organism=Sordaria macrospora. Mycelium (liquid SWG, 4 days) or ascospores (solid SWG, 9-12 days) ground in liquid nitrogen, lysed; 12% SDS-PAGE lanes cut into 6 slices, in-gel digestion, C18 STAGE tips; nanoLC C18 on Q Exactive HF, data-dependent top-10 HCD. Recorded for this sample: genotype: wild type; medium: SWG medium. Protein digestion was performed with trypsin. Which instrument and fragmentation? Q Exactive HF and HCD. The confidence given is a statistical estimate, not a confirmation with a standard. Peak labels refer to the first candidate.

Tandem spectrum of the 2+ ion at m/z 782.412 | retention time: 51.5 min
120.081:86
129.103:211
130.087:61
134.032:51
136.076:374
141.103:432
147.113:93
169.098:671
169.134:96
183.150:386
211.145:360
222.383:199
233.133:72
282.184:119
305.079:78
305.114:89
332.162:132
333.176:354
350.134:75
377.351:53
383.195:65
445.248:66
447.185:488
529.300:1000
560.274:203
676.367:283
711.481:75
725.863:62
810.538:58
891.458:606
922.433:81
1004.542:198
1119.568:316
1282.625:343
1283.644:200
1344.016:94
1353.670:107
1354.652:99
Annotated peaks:
147.113: y1 +K
333.176: y3 +GE
529.300: y5 +PV
676.367: y6 +F
891.458: y8 +SQ
1004.542: y9 +I
1119.568: y10 +D
1282.625: y11 +Y
1353.670: y12 +A
725.863: y13^2+ +P
211.145: b2 +LP
282.184: b3 +A
445.248: b4 +Y
560.274: b5 +D
129.103: y1-18
130.087: y1-17
183.150: a2
141.103: int(PA-28)
169.098: int(PA)
332.162: int(PAY)
350.134: int(AYD)
383.195: int(PVGE)
447.185: int(PAYD)
120.081: F immonium
136.076: Y immonium
Assignment: LPAYDISQFPVGEK
Match probability: 99%
Theoretical neutral mass: 1562.7981 Da | Intensity explained: 85% | Bond coverage: 10 of 13 | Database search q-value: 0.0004 | Source protein: Rieske domain-containing protein (SMACR_07575, A0A8S8ZZE5) | Protein positions: 227-240 | Observed mass: 1562.809 Da | Residues the ladder does not order: S7-Q8, P10-V11, G12-E13